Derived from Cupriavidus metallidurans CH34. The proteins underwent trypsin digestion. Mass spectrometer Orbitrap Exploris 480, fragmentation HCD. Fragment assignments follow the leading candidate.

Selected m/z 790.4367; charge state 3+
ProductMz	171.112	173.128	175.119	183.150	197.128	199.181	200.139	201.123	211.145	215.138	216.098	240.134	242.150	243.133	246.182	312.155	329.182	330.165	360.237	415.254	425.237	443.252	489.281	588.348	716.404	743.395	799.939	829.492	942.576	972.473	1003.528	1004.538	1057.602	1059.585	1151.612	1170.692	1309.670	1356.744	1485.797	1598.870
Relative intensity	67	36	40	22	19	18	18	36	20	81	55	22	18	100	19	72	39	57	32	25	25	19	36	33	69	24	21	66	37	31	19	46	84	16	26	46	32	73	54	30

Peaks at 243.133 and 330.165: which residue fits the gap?
Gap 87.032: serine (S), residue mass 87.032.

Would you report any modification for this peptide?
Yes, as follows: carbamidomethylation on K19.

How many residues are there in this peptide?
The peptide is 20 residues long.

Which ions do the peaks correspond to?
175.119: y1 +R
360.237: y2 +K(cam)
489.281: y3 +E
588.348: y4 +V
716.404: y5 +Q
829.492: y6 +L
415.254: y6++
942.576: y7 +I
1057.602: y8 +D
1170.692: y9 +I
1356.744: y11 +GE
1485.797: y12 +E
743.395: y12++
1598.870: y13 +L
799.939: y13++
243.133: b2 +LE
330.165: b3 +S
443.252: b4 +L
312.155: b3-H2O
425.237: b4-H2O
215.138: a2
173.128: int SL-CO
201.123: int SL
216.098: int SQ
242.150: int QL
329.182: int LSQ

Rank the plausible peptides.
LESLLSQLEGEIDILQVEK(cam)R
Confidence: probable, 90%

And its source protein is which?
Lon protease (lon, Q1LM64), residues 196 to 215.